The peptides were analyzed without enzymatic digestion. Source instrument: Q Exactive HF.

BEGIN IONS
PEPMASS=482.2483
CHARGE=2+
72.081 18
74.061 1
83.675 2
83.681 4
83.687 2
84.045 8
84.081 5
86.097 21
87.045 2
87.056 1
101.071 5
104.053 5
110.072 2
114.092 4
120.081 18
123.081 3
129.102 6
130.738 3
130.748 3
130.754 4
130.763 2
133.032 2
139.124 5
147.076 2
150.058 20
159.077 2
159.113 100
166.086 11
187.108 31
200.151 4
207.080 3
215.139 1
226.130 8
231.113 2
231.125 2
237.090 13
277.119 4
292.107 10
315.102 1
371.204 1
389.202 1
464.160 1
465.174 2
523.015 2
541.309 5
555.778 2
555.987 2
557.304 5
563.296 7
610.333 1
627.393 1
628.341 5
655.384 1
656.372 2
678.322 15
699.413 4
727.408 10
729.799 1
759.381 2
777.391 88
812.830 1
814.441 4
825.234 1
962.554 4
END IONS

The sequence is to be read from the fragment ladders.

Precursor at m/z 482.2483 and 2+, hence neutral mass 962.482 Da.

y ions, from the C-terminus, starting at water plus a proton (19.018):
y1 150.058: +131.040 = M
y2 237.090: +87.032 = S
y? 563.296: +326.206 = a gap, left open
y? 678.322: +115.026 = D
y? 777.391: +99.069 = V
From: last y ion; to: whole peptide (MH+); difference: 186.10 = tentatively W, or S + V, order unknown

b ladder from the N-terminus, baseline proton = 1.007:
b2 187.108: +186.101 = tentatively S + V, order unknown
b? 557.304: +370.196 = a gap, left open
b? 656.372: +99.068 = V
b? 727.408: +71.036 = A
b? 814.441: +87.033 = S
Remaining mass between the last b ion and MH+ - H2O: 131.04 = M

Joining the ladders at b 557.304 and y 563.296: 156.10 = R

Partial sequence: [186.101]VDRVASM.

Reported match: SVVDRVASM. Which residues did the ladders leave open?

Gap 186.101 -> SV (186.100)
The peptide's calculated mass is 962.486 Da.

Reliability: confident
Marked peaks: y(1) +M 150.058, y(2) +S 237.090, y(5) +RVA 563.296, y(6) +D 678.322, y(7) +V 777.391, y(7)^2+ 389.202, b(2) +SV 187.108, b(5) +VDR 557.304, b(6) +V 656.372, b(7) +A 727.408, b(8) +S 814.441, y(7)-H2O 759.381, a(2) 159.113, a(7) 699.413, int(AS) 159.077, int(VDR) 371.204, imm. V 72.081, imm. M 104.053